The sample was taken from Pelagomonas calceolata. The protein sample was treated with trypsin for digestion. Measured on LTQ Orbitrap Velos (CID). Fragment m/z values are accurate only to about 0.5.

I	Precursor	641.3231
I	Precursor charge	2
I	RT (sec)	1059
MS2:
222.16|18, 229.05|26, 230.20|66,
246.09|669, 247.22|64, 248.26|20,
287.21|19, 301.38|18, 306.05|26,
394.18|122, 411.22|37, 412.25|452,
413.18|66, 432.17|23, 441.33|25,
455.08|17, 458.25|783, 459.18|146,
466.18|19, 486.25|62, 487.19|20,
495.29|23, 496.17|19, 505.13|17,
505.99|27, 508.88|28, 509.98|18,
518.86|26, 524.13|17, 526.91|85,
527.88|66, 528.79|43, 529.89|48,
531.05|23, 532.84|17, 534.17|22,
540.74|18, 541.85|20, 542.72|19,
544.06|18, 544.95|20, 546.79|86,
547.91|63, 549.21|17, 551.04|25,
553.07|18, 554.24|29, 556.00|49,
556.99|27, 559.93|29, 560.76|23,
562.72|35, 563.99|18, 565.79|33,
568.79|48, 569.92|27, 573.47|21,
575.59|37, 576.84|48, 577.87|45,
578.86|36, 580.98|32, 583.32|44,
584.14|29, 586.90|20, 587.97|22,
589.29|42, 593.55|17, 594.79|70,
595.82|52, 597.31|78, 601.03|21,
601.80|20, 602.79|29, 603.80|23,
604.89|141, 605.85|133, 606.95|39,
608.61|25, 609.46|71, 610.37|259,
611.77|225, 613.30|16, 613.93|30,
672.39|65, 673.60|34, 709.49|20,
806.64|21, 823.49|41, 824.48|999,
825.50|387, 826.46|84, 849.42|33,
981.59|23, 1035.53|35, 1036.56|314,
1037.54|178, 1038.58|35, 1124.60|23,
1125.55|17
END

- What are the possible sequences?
  (tmt)-AGHDVDPDAR
Est. probability: 99%
Competing matches: none found

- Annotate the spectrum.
  824.48 [b6]; 458.25 [y4]; 246.09 [y2]; 825.50 [b6 iso1]; 1036.56 [b8]; 610.37 [b4]; 1037.54 [b8 iso1]; 459.18 [y4 iso1]; 394.18 [y7²⁺]; 672.39 [y6]; 441.33 [y4-NH3]; 495.29 [b3]